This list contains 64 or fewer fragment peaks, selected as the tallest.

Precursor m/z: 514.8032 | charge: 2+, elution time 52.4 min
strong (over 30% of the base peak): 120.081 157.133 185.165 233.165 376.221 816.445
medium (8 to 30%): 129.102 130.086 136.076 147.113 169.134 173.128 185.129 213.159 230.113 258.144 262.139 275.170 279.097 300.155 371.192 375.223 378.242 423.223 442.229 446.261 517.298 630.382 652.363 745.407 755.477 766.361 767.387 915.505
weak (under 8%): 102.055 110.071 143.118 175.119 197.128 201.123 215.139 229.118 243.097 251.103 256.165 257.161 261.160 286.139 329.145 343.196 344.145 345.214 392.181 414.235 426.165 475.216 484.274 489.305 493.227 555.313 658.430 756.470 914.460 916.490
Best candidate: IVADLAALDK
Certainty: near certain
Runners-up: none found
Modifications: none; Calculated mass: 1027.5914 Da; Precursor error: +0.5 ppm; Share of listed intensity explained: 41%; Cleavages seen: 9 of 9; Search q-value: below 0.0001; Measured neutral mass: 1027.592 Da; Order not shown by the fragments: none
Fragment assignments:
147.113: y1
262.139: y2
375.223: y3
446.261: y4
517.298: y5
630.382: y6
745.407: y7
816.445: y8
915.505: y9
213.159: b2
129.102: y1-H2O
130.086: y1-NH3
185.165: a2
256.165: int. LAA
286.139: int. VAD
300.155: int. ADL
371.192: int. ADLA

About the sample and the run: This sample is of Drosophila melanogaster origin. Cleavage enzyme: trypsin. Acquired on Q Exactive with HCD.